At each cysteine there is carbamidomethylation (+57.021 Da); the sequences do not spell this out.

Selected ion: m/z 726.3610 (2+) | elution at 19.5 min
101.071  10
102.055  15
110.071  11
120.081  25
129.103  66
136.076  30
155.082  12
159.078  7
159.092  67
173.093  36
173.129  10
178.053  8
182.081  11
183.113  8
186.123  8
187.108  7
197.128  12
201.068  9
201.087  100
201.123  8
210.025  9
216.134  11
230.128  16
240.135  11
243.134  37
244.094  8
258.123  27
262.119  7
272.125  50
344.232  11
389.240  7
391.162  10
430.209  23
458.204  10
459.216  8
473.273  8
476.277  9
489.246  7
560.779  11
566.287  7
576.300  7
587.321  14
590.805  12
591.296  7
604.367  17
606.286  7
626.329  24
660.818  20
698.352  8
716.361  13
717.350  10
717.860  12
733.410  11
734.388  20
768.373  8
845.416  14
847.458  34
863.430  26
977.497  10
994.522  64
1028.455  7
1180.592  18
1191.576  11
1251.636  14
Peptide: AEAWFNEKSKEL 99%
Molecular formula: C66H98N16O21; Theoretical neutral mass: 1450.7092 Da; Error: -1.2 ppm; Matched intensity: 64%; Backbone bonds with an ion: 10 of 11; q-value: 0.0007; Order taken from the database: A1-E2
Interpreted peaks:
389.240: y3 +KEL
476.277: y4 +S
604.367: y5 +K
733.410: y6 +E
847.458: y7 +N
994.522: y8 +F
1180.592: y9 +W
590.805: y9^2+
1251.636: y10 +A
626.329: y10^2+
201.087: b2 +AE
272.125: b3 +A
458.204: b4 +W
1191.576: b10
660.818: b11^2+ +E
243.134: y2-H2O
977.497: y8-NH3
489.246: y8-NH3^2+
173.093: a2
430.209: a4
717.350: p-H2O^2+
216.134: int KS
230.128: int AW-CO
244.094: int NE
258.123: int AW
262.119: int FN
344.232: int KSK
391.162: int FNE
473.273: int EKSK
102.055: immonium E
120.081: immonium F
159.092: immonium W

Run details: The sample originates from Homo sapiens. The sample: material: sperm; extract: acid-extracted protamines, gel bands of protamine 1 and 2. Protein digestion was performed with chymotrypsin. Recorded on Orbitrap Fusion Lumos.